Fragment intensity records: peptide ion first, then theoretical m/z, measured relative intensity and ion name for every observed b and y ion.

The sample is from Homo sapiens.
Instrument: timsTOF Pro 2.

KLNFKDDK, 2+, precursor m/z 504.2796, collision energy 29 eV
356.229 (76)(b3) 505.262 (100)(y4) 652.330 (54)(y5) 766.373 (53)(y6) 861.446 (31)(b7)

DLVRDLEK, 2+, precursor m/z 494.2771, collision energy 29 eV
276.155 (63)(y2) 328.187 (55)(b3) 389.239 (44)(y3) 504.266 (57)(y4) 599.315 (99)(b5) 660.367 (89)(y5)
712.399 (41)(b6) 759.436 (100)(y6) 841.441 (75)(b7)

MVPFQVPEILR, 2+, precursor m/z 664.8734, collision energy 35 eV
231.116 (100)(b2) 603.296 (54)(b5) 627.382 (94)(y5) 726.451 (82)(y6) 854.509 (95)(y7) 1001.578 (67)(y8)
1098.631 (76)(y9)

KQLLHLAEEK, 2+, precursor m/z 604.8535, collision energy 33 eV
257.161 (91)(b2) 276.155 (45)(y2) 370.245 (51)(b3) 405.198 (54)(y3) 476.235 (78)(y4) 483.329 (54)(b4)
589.319 (77)(y5) 620.388 (32)(b5) 726.378 (11)(y6) 733.472 (60)(b6) 804.509 (63)(b7) 839.462 (36)(y7)
933.552 (14)(b8) 952.546 (33)(y8) 1062.594 (47)(b9) 1080.605 (100)(y9)

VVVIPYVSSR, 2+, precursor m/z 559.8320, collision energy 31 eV
298.213 (38)(b3) 448.251 (30)(y4) 611.315 (57)(y5) 708.367 (100)(y6) 821.452 (24)(y7) 920.520 (30)(y8)
1019.588 (40)(y9)

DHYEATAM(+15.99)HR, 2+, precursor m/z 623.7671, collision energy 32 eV
416.156 (43)(b3) 616.236 (42)(b5) 631.298 (38)(y5) 702.335 (100)(y6) 831.378 (13)(y7) 994.441 (53)(y8)

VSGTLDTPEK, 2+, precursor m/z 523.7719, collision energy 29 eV
373.208 (100)(y3) 458.261 (31)(b5) 474.256 (42)(y4) 589.283 (71)(y5) 674.336 (24)(b7) 702.367 (60)(y6)
803.415 (62)(y7) 860.436 (74)(y8) 947.468 (69)(y9)